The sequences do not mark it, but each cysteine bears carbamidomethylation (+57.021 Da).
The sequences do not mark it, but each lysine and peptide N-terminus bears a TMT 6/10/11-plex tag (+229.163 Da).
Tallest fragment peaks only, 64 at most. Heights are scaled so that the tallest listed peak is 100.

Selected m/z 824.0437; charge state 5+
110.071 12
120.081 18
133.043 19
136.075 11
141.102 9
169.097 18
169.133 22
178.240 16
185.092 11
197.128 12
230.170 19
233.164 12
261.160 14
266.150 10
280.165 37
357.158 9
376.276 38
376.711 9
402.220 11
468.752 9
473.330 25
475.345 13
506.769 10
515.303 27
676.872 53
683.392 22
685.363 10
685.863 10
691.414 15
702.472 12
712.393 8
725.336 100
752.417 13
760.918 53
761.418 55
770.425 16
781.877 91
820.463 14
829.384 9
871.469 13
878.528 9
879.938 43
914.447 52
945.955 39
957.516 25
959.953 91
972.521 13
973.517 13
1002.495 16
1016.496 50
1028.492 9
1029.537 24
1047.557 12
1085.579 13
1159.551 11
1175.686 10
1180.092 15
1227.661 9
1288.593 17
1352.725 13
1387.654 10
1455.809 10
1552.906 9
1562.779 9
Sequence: GDIPASTTGPTAAAQIISAAGDTLSVPAPAVQHEESVK
Confidence: 90%
Could also be: none found
Chemical formula: C173[13C]8H297N45[15N]2O61 | Calculated monoisotopic mass: 4115.1792 Da | Share of listed intensity explained: 34% | Bonds covered: 16 of 37 | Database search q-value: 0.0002 | Residues the ladder does not order: G1-D2, P4-A5, P10-V26, P29-V31, E35-S36
Peak labels: y12 2+ M+1 at 761.418, y10 2+ at 676.872, y12 2+ at 760.918, y1 at 376.276, b3 at 515.303, y6 at 957.516, b9 at 1029.537, b5 at 683.392, whole tag at 230.170, b6 at 770.425, y4 at 691.414, y5 at 820.463, b8 M+1 at 973.517, y7 at 1085.579, b6-H2O at 752.417, y2 at 475.345, b7 at 871.469, b8 at 972.521, immonium H at 110.071, b2 at 402.220, int. PAP at 266.150, y11 2+ at 712.393

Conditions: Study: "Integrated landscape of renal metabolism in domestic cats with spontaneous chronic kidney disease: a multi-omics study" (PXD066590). Taxon: Felis catus. Enzymatic digestion was performed using trypsin. The mass spectrometer used for acquisition was Orbitrap Fusion Lumos.